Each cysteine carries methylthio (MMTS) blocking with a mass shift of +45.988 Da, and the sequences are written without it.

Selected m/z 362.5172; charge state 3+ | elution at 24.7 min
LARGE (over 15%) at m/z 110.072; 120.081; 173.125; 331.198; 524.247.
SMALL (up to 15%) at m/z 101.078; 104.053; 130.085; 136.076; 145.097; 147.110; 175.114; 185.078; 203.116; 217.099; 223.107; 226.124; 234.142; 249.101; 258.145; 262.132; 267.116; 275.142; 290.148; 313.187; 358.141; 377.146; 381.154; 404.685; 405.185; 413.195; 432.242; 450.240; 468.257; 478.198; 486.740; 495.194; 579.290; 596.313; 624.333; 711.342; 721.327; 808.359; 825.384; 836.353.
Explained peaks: {"H immonium": 110.072, "F immonium": 120.081, "y1-NH3": 130.085, "y1": 147.110, "y2": 234.142, "y5-NH3 2+": 290.148, "y3-H2O": 313.187, "y3": 331.198, "int. FND": 377.146, "int. DQH": 381.154, "y7-NH3 2+": 404.685, "y7 2+": 413.195, "y4": 468.257, "int. NDQH": 495.194, "y5-NH3": 579.290, "y5": 596.313, "y6": 711.342, "y7-NH3": 808.359, "y7": 825.384}
Candidate peptides:
1. LFNDQHPSK (confident, 99%)
Mods: none
Theoretical neutral mass: 1084.5302 Da
Precursor mass error: -0.4 ppm
Explained intensity: 64%
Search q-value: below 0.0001
Neutral mass: 1084.530 Da
Order taken from the database: L1-F2

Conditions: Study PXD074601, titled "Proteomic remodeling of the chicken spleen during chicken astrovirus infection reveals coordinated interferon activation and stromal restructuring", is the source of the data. organism=Gallus gallus. Sample conditions: strain: specific-pathogen-free White Leghorn; material: spleen; time: 4 days post-infection. Digest: trypsin. What were the spectra measured on? Q Exactive.